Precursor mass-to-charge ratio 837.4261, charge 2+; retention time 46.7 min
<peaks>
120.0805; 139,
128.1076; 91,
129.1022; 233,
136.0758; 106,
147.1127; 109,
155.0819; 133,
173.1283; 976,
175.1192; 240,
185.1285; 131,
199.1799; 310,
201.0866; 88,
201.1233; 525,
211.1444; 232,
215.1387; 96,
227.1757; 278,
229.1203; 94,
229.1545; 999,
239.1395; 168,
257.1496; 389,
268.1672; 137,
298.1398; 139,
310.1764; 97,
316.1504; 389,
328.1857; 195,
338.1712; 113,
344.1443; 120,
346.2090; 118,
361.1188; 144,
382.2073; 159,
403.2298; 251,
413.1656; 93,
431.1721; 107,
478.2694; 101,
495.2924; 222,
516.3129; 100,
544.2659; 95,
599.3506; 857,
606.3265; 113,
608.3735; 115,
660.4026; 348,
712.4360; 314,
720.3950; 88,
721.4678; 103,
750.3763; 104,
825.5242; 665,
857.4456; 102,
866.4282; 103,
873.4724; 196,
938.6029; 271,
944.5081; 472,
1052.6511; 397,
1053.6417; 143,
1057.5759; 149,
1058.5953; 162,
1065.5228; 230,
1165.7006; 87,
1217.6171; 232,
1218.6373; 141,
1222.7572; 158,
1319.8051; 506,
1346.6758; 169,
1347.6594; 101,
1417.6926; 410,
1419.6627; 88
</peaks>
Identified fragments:
m/z 147.1127: y1 +K
m/z 403.2298: y4 +NAA
m/z 516.3129: y5 +I
m/z 873.4724: y8 +DEL
m/z 944.5081: y9 +A
m/z 1057.5759: y10 +L
m/z 1217.6171: y11 +C(cam)
m/z 1346.6758: y12 +E
m/z 1417.6926: y13 +A
m/z 257.1496: b2 +(ac)-TI
m/z 328.1857: b3 +A
m/z 129.1022: y1-H2O
m/z 201.1233: y2-NH3
m/z 239.1395: b2-H2O
m/z 310.1764: b3-H2O
m/z 229.1545: a2
m/z 361.1188: int. AEC(cam)
Candidates, best first:
- (ac)-TIAEC(cam)LADELINAAK (0.40)
Precursor neutral mass: 1672.838 Da

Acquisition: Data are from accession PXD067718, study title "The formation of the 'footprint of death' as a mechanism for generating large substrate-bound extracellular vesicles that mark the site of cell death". Sample source (organism): Homo sapiens. Recorded for this sample: strain: A431; treatment: BH3-mimetic cocktail (ABT-737 plus S63845); dose: 2.5 µM ABT-737, 0.5 µM S63845. The digesting enzyme was trypsin. The measurements used Orbitrap Eclipse as the mass spectrometer and HCD for fragmentation.